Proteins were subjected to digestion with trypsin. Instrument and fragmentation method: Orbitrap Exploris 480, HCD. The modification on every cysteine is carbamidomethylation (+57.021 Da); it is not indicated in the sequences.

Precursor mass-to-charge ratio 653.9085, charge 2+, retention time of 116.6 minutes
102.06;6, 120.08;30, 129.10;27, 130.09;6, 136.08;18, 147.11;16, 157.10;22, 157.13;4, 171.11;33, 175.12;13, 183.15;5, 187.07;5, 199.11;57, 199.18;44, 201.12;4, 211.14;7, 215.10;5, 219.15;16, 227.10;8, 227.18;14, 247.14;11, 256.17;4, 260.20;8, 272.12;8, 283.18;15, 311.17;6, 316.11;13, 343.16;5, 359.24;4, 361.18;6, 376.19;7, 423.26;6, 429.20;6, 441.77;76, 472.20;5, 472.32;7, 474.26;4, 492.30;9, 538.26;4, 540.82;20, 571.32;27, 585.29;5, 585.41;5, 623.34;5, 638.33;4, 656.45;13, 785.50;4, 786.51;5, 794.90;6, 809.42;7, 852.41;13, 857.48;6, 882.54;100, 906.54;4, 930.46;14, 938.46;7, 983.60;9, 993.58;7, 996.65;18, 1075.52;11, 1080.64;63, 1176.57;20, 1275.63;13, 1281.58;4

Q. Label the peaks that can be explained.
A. 175.12 y1; 359.24 y3; 472.32 y4; 585.41 y5; 656.45 y6; 882.54 y8; 441.77 y8²⁺; 492.30 y9²⁺; 1080.64 y10; 540.82 y10²⁺; 227.18 b2; 199.18 a2; 171.11 PT-CO internal; 183.15 IP-CO internal; 199.11 PT internal; 211.14 IP internal; 227.10 PE internal; 102.06 Imm-E

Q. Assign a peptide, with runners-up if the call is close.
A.
- LIPTPEALLLAR (prob. 0.99)
Likely co-fragmented peptide: VGVDAEIVTHEWAEYLK, charge 3, m/z 653.67; its peaks: 147.11 y1; 157.10 b2; 256.17 b3; 260.20 y2; 423.26 y3; 623.34 y5; 809.42 y6; 938.46 y7; 1075.52 y8; 1176.57 y9; 1275.63 y10